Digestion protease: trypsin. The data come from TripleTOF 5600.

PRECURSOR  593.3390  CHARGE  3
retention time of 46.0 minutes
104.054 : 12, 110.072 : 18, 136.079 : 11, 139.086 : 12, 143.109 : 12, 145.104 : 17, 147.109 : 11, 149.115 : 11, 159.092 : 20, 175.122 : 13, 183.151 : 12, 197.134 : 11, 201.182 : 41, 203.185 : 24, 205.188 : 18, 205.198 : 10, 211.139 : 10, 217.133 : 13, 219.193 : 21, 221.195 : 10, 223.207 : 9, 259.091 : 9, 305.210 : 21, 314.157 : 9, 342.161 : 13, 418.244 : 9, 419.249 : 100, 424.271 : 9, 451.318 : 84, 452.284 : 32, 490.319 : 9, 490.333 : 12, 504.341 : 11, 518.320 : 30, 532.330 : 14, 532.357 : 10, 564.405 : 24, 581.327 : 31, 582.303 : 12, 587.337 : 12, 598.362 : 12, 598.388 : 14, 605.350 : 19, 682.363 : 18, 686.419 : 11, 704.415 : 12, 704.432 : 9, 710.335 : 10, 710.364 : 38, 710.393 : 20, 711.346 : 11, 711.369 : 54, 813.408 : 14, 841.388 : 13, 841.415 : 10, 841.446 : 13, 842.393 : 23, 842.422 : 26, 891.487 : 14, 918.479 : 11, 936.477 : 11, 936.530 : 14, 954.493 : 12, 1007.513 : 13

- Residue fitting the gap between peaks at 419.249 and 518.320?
  The interval measures 99.071 and matches valine (V), residue mass 99.068.

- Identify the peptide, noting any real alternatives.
  (+304.21)-NVSVMTMIFK(+304.21) [almost certain]

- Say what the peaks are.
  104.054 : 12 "immonium M", 110.072 : 18 "unknown", 136.079 : 11 "unknown", 139.086 : 12 "unknown", 143.109 : 12 "unknown", 145.104 : 17 "unknown", 147.109 : 11 "unknown", 149.115 : 11 "unknown", 159.092 : 20 "unknown", 175.122 : 13 "unknown", 183.151 : 12 "unknown", 197.134 : 11 "unknown", 201.182 : 41 "unknown", 203.185 : 24 "unknown", 205.188 : 18 "unknown", 205.198 : 10 "unknown", 211.139 : 10 "unknown", 217.133 : 13 "unknown", 219.193 : 21 "unknown", 221.195 : 10 "unknown", 223.207 : 9 "unknown", 259.091 : 9 "unknown", 305.210 : 21 "tag ion", 314.157 : 9 "unknown", 342.161 : 13 "unknown", 418.244 : 9 "unknown", 419.249 : 100 "b1", 424.271 : 9 "unknown", 451.318 : 84 "y1", 452.284 : 32 "unknown", 490.319 : 9 "unknown", 490.333 : 12 "a2", 504.341 : 11 "unknown", 518.320 : 30 "b2", 532.330 : 14 "unknown", 532.357 : 10 "unknown", 564.405 : 24 "unknown", 581.327 : 31 "unknown", 582.303 : 12 "unknown", 587.337 : 12 "y7^2+", 598.362 : 12 "unknown", 598.388 : 14 "y2", 605.350 : 19 "b3", 682.363 : 18 "unknown", 686.419 : 11 "b4-H2O", 704.415 : 12 "unknown", 704.432 : 9 "b4", 710.335 : 10 "unknown", 710.364 : 38 "unknown", 710.393 : 20 "unknown", 711.346 : 11 "unknown", 711.369 : 54 "unknown", 813.408 : 14 "unknown", 841.388 : 13 "unknown", 841.415 : 10 "unknown", 841.446 : 13 "unknown", 842.393 : 23 "unknown", 842.422 : 26 "unknown", 891.487 : 14 "unknown", 918.479 : 11 "unknown", 936.477 : 11 "unknown", 936.530 : 14 "b6", 954.493 : 12 "unknown", 1007.513 : 13 "unknown"

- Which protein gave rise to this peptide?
  Translation initiation factor eIF2B subunit epsilon (EIF2B5, A0ABI7ZZH3), residues 177 to 186.

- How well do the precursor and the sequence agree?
  Calculated m/z 593.3437 implies an error of -7.9 ppm.